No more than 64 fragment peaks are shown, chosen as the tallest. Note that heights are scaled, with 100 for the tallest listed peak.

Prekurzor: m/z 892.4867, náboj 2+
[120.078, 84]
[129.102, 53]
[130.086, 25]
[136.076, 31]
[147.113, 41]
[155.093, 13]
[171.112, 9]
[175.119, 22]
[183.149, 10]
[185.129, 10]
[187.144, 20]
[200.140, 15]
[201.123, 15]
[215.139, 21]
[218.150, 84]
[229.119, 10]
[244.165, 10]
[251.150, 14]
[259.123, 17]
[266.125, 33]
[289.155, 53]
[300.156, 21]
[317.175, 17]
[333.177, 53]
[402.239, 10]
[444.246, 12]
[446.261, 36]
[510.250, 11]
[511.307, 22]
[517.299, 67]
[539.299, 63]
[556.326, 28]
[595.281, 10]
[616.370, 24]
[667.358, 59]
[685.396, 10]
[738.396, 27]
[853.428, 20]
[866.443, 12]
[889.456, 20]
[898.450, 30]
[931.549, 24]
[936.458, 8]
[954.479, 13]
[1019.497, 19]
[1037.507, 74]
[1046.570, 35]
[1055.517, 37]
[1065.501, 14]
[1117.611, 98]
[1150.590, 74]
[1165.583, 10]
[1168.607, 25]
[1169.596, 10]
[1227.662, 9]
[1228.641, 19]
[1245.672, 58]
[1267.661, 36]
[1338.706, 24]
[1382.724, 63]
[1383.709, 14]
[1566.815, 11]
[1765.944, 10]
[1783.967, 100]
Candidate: ILYQTLDGIVIALDAK plus a potassium ion in place of a proton (+37.956 Da), site not determined
Estimated confidence: weak
Observed mass: 1782.959 Da
Peaks accounted for: y1-H2O = 129.102 | y1-NH3 = 130.086 | immonium Y = 136.076 | y1 = 147.113 | y2-H2O = 200.140 | y2-NH3 = 201.123 | y2 = 218.150 | internal ALD = 300.156 | y3 = 333.177 | y4 = 446.261 | y5 = 517.299 | b9-H2O = 1037.507 | b9 = 1055.517 | b11 = 1267.661 | b12 = 1338.706 | b14 = 1566.815 | parent = 1783.967

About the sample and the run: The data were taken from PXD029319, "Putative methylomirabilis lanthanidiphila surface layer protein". The origin of the sample is Candidatus Methylomirabilis lanthanidiphila. Digestion was done with trypsin. Instrument = Q Exactive.